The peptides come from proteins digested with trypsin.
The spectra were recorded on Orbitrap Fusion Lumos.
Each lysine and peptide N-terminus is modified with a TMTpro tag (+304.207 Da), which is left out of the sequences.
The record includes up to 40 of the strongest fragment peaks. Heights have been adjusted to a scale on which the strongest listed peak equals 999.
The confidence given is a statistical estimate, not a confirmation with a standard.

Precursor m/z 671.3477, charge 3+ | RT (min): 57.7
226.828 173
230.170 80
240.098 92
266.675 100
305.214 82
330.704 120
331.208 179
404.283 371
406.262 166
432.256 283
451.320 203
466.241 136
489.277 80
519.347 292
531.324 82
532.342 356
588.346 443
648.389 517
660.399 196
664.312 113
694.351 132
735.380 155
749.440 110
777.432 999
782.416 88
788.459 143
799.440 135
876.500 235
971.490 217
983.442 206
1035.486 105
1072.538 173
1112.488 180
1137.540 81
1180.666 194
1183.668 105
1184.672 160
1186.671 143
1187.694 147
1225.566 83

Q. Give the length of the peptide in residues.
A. It contains 16 residues.

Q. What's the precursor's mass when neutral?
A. From (m/z − 1.00728) × 3 we get 2011.021 Da.

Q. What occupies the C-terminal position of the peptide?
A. The residue is arginine (R).

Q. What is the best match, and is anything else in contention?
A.
- TLEEVTGDQM[Oxidation]GVTGVR - 0.99

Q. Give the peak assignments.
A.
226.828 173 unassigned
230.170 80 unassigned
240.098 92 unassigned
266.675 100 unassigned
305.214 82 whole tag
330.704 120 unassigned
331.208 179 y3
404.283 371 unassigned
406.262 166 b1
432.256 283 y4
451.320 203 unassigned
466.241 136 unassigned
489.277 80 unassigned
519.347 292 b2
531.324 82 y5
532.342 356 unassigned
588.346 443 y6
648.389 517 b3
660.399 196 unassigned
664.312 113 unassigned
694.351 132 unassigned
735.380 155 y7
749.440 110 a4
777.432 999 b4
782.416 88 unassigned
788.459 143 unassigned
799.440 135 y8-CH4SO
876.500 235 b5
971.490 217 y10-CH4SO
983.442 206 unassigned
1035.486 105 y10
1072.538 173 y11-CH4SO
1112.488 180 unassigned
1137.540 81 unassigned
1180.666 194 unassigned
1183.668 105 unassigned
1184.672 160 unassigned
1186.671 143 unassigned
1187.694 147 unassigned
1225.566 83 unassigned

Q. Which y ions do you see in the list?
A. y3, y4, y5, y6, y7 and y10.

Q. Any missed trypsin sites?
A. No, none.

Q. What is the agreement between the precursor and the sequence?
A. Calc. m/z 671.3478, error -0.2 ppm.

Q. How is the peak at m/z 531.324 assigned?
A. Ion y5 is the peak at m/z 531.324: the last 5 residues (VTGVR), charge 1+.